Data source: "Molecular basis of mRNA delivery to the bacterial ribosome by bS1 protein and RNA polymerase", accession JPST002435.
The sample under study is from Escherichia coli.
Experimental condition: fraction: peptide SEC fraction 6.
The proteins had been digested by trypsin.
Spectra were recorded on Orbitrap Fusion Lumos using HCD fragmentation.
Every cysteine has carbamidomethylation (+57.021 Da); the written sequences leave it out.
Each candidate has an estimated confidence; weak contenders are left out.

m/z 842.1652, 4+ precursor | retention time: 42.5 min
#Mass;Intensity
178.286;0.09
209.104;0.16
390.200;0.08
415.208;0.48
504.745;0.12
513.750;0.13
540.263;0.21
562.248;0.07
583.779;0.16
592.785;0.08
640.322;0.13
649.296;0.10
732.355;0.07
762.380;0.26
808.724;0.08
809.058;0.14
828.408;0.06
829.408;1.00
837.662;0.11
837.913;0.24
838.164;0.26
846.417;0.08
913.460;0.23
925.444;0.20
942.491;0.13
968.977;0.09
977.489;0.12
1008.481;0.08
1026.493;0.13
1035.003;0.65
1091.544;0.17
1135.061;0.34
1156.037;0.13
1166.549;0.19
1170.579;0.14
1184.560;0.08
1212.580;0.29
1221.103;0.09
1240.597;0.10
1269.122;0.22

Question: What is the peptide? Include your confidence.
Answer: AHPDVELYTASIDQGLNEHGYIIPGLGDAGDK, near certain

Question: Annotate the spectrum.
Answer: b2 at 209.104; y4 at 390.200; y9²⁺ at 415.208; b9-H2O²⁺ at 504.745; b9²⁺ at 513.750; b10-H2O²⁺ at 540.263; y6 at 562.248; b11-H2O²⁺ at 583.779; b11²⁺ at 592.785; b12-H2O²⁺ at 640.322; b6 at 649.296; y8 at 732.355; b7 at 762.380; b22³⁺ at 808.724; b22³⁺ isotope at 809.058; y16²⁺ at 828.408; y9 at 829.408; prec-H2O⁴⁺ at 837.662; prec-NH3⁴⁺ at 837.913; prec-NH3⁴⁺ isotope at 838.164; b23³⁺ at 846.417; y18²⁺ at 913.460; b8 at 925.444; y10 at 942.491; y19-NH3²⁺ at 968.977; y19²⁺ at 977.489; b9-H2O at 1008.481; b9 at 1026.493; y20²⁺ at 1035.003; y21²⁺ at 1091.544; y22²⁺ at 1135.061; b21²⁺ at 1156.037; b11-H2O at 1166.549; y23²⁺ at 1170.579; b11 at 1184.560; b22²⁺ at 1212.580; y24²⁺ at 1221.103; b23²⁺ at 1269.122

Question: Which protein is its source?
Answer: Uracil phosphoribosyltransferase (upp, P0A8F2), residues 172 to 203.

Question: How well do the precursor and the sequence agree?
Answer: The calculated m/z equals 842.1626; accordingly, the error equals +3.1 ppm.